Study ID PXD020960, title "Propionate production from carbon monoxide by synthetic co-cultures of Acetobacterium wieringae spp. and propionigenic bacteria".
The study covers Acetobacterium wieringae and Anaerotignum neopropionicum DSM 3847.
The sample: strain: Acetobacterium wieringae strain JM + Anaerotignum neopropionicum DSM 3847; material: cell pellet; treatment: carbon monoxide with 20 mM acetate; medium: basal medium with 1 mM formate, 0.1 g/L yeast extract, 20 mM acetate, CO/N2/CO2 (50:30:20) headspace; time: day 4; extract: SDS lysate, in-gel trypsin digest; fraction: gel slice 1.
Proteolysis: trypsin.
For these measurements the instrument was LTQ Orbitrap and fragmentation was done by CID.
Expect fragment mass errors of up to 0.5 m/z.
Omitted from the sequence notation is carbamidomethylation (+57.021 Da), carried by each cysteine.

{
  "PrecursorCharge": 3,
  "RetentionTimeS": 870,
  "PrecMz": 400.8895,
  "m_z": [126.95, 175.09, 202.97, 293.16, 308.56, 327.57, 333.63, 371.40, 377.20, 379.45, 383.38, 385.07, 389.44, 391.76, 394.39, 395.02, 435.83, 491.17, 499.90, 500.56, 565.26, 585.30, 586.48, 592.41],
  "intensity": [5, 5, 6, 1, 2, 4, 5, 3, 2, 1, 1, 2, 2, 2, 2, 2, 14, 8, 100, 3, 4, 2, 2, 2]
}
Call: AMQERPVTIR [high]
Formula: C50H89N17O15S
Monoisotopic mass: 1199.6445 Da
Error: +1.8 ppm
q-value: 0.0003
Measured neutral mass: 1199.647 Da
Peak labels: 499.90 (y8^2+) | 435.83 (y7^2+) | 491.17 (y8-18^2+ or y8-17^2+) | 202.97 (b2) | 333.63 (y8^3+) | 565.26 (y9^2+) | 585.30 (y5) | 308.56 (b5^2+)